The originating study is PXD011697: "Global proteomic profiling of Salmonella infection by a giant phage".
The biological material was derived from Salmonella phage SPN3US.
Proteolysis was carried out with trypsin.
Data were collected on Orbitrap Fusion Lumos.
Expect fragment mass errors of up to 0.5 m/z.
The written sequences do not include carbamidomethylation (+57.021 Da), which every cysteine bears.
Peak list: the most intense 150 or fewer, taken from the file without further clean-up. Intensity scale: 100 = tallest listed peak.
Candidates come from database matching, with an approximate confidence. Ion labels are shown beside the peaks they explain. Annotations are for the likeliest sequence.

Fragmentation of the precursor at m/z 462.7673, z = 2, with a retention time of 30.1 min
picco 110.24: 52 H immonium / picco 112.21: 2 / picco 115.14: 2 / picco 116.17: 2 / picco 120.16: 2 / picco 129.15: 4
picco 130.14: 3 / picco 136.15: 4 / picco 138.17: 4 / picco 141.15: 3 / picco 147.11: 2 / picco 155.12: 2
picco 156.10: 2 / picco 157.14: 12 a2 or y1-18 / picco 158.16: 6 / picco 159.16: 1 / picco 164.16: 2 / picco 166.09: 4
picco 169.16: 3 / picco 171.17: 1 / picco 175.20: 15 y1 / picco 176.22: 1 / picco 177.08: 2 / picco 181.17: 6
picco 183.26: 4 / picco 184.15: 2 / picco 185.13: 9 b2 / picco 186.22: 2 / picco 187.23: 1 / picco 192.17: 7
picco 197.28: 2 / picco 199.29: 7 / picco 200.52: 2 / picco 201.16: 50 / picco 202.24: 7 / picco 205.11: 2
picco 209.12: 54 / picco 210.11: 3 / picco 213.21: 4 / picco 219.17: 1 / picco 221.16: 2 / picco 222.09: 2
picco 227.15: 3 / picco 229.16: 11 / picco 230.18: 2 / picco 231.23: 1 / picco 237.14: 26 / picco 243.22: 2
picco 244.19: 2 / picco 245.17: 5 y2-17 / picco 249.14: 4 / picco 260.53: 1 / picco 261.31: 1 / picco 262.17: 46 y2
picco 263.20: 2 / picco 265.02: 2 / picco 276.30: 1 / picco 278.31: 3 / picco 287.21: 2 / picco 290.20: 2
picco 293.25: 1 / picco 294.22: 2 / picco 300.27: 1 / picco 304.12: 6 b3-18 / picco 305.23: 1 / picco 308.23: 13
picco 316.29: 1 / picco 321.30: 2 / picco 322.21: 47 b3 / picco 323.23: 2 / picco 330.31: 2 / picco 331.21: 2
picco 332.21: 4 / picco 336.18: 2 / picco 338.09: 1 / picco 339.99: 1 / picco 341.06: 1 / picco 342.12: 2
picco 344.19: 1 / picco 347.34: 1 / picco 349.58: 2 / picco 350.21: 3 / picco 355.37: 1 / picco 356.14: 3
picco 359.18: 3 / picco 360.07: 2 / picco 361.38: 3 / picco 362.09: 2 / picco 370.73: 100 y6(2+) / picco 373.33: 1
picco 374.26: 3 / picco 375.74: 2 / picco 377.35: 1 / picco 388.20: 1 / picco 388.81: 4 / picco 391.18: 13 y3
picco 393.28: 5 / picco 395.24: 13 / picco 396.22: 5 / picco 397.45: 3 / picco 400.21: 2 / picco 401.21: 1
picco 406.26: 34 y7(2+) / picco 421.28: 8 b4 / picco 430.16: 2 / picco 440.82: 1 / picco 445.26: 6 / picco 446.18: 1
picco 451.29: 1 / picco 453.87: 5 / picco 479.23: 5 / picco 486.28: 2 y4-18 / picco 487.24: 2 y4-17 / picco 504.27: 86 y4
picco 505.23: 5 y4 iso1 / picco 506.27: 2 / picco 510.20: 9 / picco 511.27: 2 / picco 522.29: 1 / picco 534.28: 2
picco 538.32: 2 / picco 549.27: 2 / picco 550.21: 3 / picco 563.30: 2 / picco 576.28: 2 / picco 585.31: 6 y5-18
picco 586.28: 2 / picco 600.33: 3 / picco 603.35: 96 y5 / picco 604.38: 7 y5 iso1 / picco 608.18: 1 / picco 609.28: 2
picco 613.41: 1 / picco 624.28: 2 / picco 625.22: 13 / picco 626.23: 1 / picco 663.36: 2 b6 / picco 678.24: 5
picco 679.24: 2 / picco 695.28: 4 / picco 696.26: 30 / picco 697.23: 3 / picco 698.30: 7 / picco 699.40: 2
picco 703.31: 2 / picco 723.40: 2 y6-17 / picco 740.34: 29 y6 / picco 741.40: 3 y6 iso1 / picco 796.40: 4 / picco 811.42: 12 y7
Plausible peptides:
* IAHVIESR - 0.99
Formula: C40H69N13O12; Calculated mass: 923.5189 Da; Precursor error: +1.3 ppm; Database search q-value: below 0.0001; Residues whose order the peaks leave open: none